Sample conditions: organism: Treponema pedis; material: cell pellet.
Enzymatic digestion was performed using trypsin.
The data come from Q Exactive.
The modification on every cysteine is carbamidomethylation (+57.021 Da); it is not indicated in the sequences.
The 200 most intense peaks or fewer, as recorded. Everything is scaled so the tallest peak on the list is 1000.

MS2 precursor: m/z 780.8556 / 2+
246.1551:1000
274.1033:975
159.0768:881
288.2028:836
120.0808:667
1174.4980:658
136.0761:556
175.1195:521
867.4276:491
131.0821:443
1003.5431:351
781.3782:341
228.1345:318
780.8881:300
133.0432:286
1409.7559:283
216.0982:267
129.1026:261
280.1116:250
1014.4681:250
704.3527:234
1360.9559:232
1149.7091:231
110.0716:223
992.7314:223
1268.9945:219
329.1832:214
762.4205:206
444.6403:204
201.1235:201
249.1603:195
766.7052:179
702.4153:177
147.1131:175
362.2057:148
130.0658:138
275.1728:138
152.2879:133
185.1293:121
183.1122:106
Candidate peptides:
1. SADLCFYLTEDAR (confidence 99%)
Modified residues: only the fixed ones
Elemental formula: C67H101N17O24S
Calculated mass: 1559.6926 Da
Precursor error: +2.6 ppm
Bonds covered: 7 of 12
From protein: EF-hand domain-containing protein (TPE_0511, S5ZK95)
Residues: 427-439
What each peak is: 120.0808 [imm. F], 131.0821 [a2], 133.0432 [imm. C(cam)], 136.0761 [imm. Y], 159.0768 [b2], 175.1195 [y1], 246.1551 [y2], 274.1033 [b3], 704.3527 [y6], 867.4276 [y7], 1174.4980 [y9]